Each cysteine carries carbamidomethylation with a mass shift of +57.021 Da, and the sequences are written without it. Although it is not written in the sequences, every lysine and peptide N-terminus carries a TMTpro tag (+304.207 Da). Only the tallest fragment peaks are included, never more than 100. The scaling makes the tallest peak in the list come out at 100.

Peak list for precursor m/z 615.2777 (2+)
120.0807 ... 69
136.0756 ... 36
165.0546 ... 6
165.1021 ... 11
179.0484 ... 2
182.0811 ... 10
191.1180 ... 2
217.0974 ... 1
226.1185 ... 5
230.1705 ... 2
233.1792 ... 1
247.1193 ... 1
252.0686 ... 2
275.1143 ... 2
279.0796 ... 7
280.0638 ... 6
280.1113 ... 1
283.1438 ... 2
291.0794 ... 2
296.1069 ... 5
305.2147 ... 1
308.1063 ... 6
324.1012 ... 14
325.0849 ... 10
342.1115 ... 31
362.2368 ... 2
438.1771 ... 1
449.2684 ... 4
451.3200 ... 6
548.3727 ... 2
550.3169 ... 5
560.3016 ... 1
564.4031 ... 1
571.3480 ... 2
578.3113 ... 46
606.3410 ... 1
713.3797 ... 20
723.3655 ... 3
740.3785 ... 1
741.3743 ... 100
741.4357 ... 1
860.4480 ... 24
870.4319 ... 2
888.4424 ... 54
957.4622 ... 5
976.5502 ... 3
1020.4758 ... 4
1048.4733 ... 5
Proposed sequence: GSEYFCY
Conf.: 99%
PTMs: only the fixed ones; Molecular formula: C50[13C]7H77N9[15N]2O17S; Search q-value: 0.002; Protein: Neurexin-1 (Nrxn1, Q9CS84); Residues: 288-294; Cleavage: one end was not made by the enzyme; Residues the ladder does not order: none
Annotated peaks: y1 = 182.0811, y2 = 342.1115, b1 = 362.2368, b2 = 449.2684, b3 = 578.3113, b4 = 741.3743, b5 = 888.4424, b6 = 1048.4733, y2-H2O = 324.1012, b3-H2O = 560.3016, b4-H2O = 723.3655, b5-H2O = 870.4319, a3 = 550.3169, a4 = 713.3797, a5 = 860.4480, a6 = 1020.4758, FC-CO internal = 280.1113, FC internal = 308.1063, Imm-F = 120.0807, Imm-Y = 136.0756, whole tag = 305.2147

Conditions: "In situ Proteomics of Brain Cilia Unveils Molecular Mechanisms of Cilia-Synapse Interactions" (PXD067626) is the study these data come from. Organism of origin: Mus musculus. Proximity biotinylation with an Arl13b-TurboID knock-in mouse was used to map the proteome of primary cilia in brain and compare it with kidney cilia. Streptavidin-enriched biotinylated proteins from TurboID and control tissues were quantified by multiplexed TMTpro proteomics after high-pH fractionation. Sample details: extract: streptavidin-enriched biotinylated proteins; fraction: fraction 4. Digestion of the proteins employed trypsin. The fragmentation method was HCD.